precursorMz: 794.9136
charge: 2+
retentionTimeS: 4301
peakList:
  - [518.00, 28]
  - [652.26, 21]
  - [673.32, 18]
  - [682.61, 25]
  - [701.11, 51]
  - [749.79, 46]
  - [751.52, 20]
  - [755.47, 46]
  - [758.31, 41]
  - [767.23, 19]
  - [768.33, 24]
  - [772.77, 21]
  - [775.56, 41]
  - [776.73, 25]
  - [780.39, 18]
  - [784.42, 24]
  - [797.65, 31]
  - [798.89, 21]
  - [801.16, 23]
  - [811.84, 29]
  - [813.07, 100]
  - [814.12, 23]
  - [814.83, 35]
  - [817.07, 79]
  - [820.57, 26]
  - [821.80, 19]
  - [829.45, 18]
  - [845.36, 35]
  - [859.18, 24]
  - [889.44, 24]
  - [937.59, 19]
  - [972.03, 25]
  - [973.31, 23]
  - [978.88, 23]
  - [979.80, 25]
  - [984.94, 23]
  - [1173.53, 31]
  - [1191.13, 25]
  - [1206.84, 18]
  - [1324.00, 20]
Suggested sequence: NVSDVTGVSQDNLLK, probability 90%
Monoisotopic mass: 1587.8104 Da
Explained intensity: 15%
Bonds covered: 5 of 14
Protein match: Formate dehydrogenase-N subunit alpha (fdnG, A0ABQ0EAL2)
Residues: 367-381
Taxon: Desulfovibrio falkowii
Measured neutral mass: 1587.813 Da
Fragment assignments: 673.32 b7 | 817.07 y7 | 859.18 b9 | 973.31 y9 | 1173.53 y11

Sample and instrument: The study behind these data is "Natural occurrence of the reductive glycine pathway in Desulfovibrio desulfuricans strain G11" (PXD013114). Sample species: Desulfovibrio falkowii. Conditions of this sample: strain: G11 (DSM 7057); material: cells; medium: heterotrophic (acetate/H2/CO2/sulphate); time: late exponential phase. The proteins had been digested by trypsin. Instrument: LTQ Orbitrap, CID. Low-resolution MS/MS; allow 0.5 m/z on fragment masses.